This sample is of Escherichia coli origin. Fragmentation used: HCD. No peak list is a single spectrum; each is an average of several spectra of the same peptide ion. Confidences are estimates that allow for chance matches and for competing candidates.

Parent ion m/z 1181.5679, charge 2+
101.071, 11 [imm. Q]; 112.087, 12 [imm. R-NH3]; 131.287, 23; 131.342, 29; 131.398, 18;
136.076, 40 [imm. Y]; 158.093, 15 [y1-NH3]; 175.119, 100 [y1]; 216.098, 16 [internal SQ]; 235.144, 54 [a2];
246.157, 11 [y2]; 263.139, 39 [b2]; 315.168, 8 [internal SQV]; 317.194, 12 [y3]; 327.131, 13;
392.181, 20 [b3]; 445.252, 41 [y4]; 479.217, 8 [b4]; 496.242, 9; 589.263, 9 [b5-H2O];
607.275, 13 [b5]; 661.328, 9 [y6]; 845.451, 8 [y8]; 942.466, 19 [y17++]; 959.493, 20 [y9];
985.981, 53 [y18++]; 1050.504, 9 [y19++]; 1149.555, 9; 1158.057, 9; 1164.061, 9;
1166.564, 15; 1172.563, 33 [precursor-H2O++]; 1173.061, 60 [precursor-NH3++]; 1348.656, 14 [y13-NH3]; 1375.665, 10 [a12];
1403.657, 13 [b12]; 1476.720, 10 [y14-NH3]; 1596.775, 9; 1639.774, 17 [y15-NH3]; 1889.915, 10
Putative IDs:
1) YVESQVYQGVVENLASEQAAR with a sodium ion in place of a proton (+21.982 Da) (unlocalised): 99%
From protein: ATP synthase gamma chain (atpG, P0ABA6); Protein positions: 223-243; Organism: Escherichia coli